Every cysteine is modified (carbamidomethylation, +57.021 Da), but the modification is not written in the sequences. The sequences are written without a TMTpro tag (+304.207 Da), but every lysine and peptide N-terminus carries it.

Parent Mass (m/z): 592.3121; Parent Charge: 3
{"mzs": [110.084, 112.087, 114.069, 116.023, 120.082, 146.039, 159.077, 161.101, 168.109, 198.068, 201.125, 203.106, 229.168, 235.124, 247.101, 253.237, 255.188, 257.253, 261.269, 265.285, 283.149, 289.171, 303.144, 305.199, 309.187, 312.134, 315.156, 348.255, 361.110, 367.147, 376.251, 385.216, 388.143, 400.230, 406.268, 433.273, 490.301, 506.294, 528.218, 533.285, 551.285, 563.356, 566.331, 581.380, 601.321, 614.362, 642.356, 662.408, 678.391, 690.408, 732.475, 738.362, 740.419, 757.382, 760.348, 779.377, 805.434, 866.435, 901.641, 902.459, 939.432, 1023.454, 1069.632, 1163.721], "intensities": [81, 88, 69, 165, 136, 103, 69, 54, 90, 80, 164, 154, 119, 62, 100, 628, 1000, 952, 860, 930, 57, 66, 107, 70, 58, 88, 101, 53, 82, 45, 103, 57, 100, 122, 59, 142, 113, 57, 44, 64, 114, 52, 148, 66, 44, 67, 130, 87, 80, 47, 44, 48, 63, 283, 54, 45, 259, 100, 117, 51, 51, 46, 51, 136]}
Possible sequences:
#1 AGTGVDNVDLEAAT(-18.01)R, probability 35%
#2 something else, probability 65%
Peak identities:
* 112.087 = immonium R-NH3
* 348.255 = a1
* 376.251 = b1
* 400.230 = y4
* 433.273 = b2
* 642.356 = y6
* 690.408 = b5
* 757.382 = y7
* 805.434 = b6
* 902.459 = b7-NH3

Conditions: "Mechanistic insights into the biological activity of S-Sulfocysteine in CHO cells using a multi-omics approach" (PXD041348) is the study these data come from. Material from Cricetulus griseus was analysed. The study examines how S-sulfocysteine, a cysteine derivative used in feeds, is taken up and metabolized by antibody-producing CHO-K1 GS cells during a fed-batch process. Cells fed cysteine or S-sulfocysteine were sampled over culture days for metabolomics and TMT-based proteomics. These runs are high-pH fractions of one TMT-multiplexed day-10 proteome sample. The sample: run type: fraction series; strain: CHO-K1 GS; material: cells; extract: tryptic peptides, high pH reversed-phase fraction; fraction: fraction 1. For digestion, trypsin was used. Measured on timsTOF Pro.